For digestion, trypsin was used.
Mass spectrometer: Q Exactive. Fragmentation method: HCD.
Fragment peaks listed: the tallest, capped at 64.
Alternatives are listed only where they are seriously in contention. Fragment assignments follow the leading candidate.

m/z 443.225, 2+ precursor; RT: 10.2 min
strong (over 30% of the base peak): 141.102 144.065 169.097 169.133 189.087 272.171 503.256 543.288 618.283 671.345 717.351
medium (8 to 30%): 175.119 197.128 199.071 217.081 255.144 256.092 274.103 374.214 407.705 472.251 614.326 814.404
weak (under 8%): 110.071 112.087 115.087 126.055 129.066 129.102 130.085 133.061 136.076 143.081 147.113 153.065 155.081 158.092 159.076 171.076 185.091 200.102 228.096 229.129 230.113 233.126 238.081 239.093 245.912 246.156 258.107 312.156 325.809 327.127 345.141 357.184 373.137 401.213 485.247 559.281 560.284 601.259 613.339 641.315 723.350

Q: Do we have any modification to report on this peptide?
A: No modification to report.

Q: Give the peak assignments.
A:
* 175.119 = y(1)
* 246.156 = y(2)
* 374.214 = y(3)
* 503.256 = y(4)
* 618.283 = y(5)
* 717.351 = y(6)
* 814.404 = y(7)
* 407.705 = y(7) 2+
* 169.097 = b(2)
* 158.092 = y(1)-NH3
* 229.129 = y(2)-NH3
* 357.184 = y(3)-NH3
* 485.247 = y(4)-H2O
* 601.259 = y(5)-NH3
* 141.102 = a(2)
* 169.133 = int. PV-CO
* 197.128 = int. PV
* 200.102 = int. QA
* 230.113 = int. EQ-CO
* 258.107 = int. EQ
* 312.156 = int. PVD
* 373.137 = int. DEQ
* 112.087 = Imm-R-NH3

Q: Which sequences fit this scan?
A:
#1 APVDEQAR (confidence 0.99)